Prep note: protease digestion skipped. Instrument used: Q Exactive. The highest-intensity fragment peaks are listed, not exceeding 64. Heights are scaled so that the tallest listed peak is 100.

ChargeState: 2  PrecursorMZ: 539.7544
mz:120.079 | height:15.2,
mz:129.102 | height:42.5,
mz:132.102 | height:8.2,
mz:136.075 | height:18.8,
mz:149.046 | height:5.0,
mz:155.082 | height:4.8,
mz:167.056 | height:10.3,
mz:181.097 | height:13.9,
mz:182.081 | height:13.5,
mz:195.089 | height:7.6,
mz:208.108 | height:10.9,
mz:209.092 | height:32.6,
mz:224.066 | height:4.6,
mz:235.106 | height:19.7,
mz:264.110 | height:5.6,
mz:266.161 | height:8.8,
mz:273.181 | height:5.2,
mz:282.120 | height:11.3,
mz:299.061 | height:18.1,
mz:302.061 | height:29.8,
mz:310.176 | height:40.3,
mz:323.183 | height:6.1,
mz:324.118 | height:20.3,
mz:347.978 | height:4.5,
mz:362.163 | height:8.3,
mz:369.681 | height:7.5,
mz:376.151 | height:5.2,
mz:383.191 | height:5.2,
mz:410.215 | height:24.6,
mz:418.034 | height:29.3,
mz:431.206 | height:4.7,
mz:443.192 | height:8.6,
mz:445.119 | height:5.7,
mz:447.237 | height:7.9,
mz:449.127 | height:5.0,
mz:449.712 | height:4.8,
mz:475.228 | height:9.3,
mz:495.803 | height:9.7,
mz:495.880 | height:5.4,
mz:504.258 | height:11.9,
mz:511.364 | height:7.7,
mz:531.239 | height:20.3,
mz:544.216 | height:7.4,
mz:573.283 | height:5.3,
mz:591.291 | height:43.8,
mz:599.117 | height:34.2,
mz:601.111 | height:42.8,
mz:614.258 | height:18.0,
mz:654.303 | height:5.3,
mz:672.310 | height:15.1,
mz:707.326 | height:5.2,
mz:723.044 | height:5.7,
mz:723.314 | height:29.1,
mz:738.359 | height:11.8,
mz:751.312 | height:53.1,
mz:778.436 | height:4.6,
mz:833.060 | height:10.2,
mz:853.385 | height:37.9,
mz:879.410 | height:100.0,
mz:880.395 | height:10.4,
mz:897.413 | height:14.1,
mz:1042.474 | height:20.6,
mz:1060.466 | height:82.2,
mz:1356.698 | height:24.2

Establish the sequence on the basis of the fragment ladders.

With a charge of 2+, the precursor at m/z 539.7544 amounts to 1077.494 Da as a neutral molecule.

y-ion ladder, read starting at the C-terminus, from H2O plus a proton (19.018):
y1 182.081: +163.063 = Y
y2 310.176: +128.095 = K
y3 447.237: +137.061 = H
y4 504.258: +57.021 = G
y5 591.291: +87.033 = S
y6 738.359: +147.068 = F
y7 853.385: +115.026 = D
Mass difference, last y ion to MH+: 225.12 = maybe P + Q; order not shown

So far the sequence reads [gap 225.12]DFSGHKY, with masses in place of the unread parts.

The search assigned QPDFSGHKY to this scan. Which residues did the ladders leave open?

The gap of 225.12 is QP, calculated 225.111.
Whole peptide: calculated 1077.488 Da, measured 1077.494.

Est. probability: 99%
What each peak is:
mz,ion
182.081,y1
310.176,y2
447.237,y3
504.258,y4
591.291,y5
738.359,y6
369.681,y6 2+
853.385,y7
897.413,b8
573.283,y5-H2O
208.108,b2-H2O
209.092,b2-NH3
324.118,b3-NH3
614.258,b6-H2O
751.312,b7-H2O
879.410,b8-H2O
880.395,b8-NH3
531.239,prec-NH3 2+
195.089,internal GH
235.106,internal FS
264.110,internal SGH-H2O
266.161,internal HK
282.120,internal SGH
323.183,internal GHK
410.215,internal SGHK
120.079,imm F
136.075,imm Y